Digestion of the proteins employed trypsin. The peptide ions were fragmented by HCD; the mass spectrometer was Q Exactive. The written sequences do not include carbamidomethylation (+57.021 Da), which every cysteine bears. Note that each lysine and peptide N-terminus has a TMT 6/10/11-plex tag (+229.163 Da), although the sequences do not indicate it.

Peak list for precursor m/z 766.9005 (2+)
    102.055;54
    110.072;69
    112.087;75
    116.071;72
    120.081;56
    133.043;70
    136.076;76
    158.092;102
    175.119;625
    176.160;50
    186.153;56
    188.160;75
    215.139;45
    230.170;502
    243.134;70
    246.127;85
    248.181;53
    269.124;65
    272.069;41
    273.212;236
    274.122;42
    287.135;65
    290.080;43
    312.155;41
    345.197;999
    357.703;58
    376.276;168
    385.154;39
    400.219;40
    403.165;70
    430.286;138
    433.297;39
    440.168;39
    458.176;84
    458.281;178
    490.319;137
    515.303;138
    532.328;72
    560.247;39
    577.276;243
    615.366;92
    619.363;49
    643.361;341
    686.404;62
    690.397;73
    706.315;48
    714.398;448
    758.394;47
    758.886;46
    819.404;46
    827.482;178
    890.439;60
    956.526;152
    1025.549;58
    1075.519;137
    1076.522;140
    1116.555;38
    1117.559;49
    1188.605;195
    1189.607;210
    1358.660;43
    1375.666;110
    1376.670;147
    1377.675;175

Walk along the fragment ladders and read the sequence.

For precursor m/z 766.9005 and charge 2+: neutral mass 1531.786 Da.

y series, read from the C-terminus, starting from water plus a proton (19.018):
y1 175.119: +156.101 = R
y ion 577.276: +402.157 = a stretch of undetermined residues
y ion 706.315: +129.039 = E
y ion 819.404: +113.089 = L/I
y ion 890.439: +71.035 = A
y ion 1075.519: +185.080 = a mass that would fit A + N, or G + Q
y ion 1188.605: +113.086 = L/I
From the final y ion to the whole peptide (MH+): 344.19 = D with the terminal +229.16

For the b series, read from the N-terminus and start from a proton (1.007):
b1 345.197: +344.190 = D with the terminal +229.16
b2 458.281: +113.084 = L/I
b3 515.303: +57.022 = G
b4 643.361: +128.058 = Q
b5 714.398: +71.037 = A
b6 827.482: +113.084 = L/I
b7 956.526: +129.044 = E
b8 1116.555: +160.029 = C(+57.02)
Taking water and the last b ion from MH+ leaves 398.23 = a stretch of undetermined residues

From b 1116.555, y 175.119 and the neutral mass: 242.13 = a mass that would fit E + L/I

Reading, N- to C-terminus: DLGQALEC[242.13]R (unresolved stretches are given as masses). L is written for L/I.

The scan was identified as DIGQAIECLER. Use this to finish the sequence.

- LE: calculated 242.127, observed 242.13
The peptide's calculated mass is 1531.787 Da.

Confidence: 99%
Fragment matches: 102.06 imm(E), 112.09 imm(R-NH3), 133.04 imm(C(cam)), 158.09 y1-NH3, 175.12 y1, 215.14 internal IE-CO, 230.17 whole tag, 243.13 internal IE, 246.13 internal CL-CO, 272.07 internal EC-H2O, 274.12 internal CL, 287.14 y2-NH3, 290.08 internal EC, 345.20 b1, 385.15 internal IEC-H2O, 400.22 y3-NH3, 403.17 internal IEC, 430.29 a2, 458.28 b2, 515.30 b3, 560.25 y4-NH3, 577.28 y4, 615.37 a4, 643.36 b4, 686.40 a5, 706.32 y5, 714.40 b5, 758.39 p-NH3^2, 819.40 y6, 827.48 b6, 890.44 y7, 956.53 b7, 1075.52 y9, 1076.52 y9 isotope, 1116.56 b8, 1117.56 b8 isotope, 1188.61 y10, 1189.61 y10 isotope